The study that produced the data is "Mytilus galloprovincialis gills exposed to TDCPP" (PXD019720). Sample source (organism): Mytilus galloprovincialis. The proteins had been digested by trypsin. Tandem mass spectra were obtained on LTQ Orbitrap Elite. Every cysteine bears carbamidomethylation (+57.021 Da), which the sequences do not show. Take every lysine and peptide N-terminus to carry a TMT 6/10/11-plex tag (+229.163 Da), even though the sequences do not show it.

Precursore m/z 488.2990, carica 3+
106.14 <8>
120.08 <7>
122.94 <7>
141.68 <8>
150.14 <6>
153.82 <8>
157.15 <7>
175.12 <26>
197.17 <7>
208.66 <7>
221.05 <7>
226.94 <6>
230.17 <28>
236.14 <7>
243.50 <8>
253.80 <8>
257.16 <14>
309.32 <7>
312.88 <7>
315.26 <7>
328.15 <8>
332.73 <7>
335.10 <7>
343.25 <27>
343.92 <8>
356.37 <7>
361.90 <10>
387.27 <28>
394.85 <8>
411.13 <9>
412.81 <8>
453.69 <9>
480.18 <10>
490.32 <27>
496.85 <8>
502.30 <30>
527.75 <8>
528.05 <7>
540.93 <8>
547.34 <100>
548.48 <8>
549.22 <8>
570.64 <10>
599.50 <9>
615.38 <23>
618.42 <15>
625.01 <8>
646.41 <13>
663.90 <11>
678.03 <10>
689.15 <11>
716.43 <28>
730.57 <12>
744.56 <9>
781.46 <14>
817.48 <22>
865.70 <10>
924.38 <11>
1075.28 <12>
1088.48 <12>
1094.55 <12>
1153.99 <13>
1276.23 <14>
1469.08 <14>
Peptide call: LFGVTTLDIVR 99%
PTMs: only the fixed ones | Chemical formula: C65[13C]4H116N15[15N]O18 | Theoretical neutral mass: 1461.8758 Da | Explained intensity: 47% | Backbone bonds with an ion: 9 of 10 | Taxon: Mytilus galloprovincialis
Interpreted peaks: 175.12 is y1 +R, 387.27 is y3 +IV, 502.30 is y4 +D, 615.38 is y5 +L, 716.43 is y6 +T, 817.48 is y7 +T, 343.25 is b1 +L, 490.32 is b2 +F, 547.34 is b3 +G, 646.41 is b4 +V, 257.16 is y2-NH3, 315.26 is a1, 618.42 is a4, 120.08 is Imm-F, 230.17 is intact tag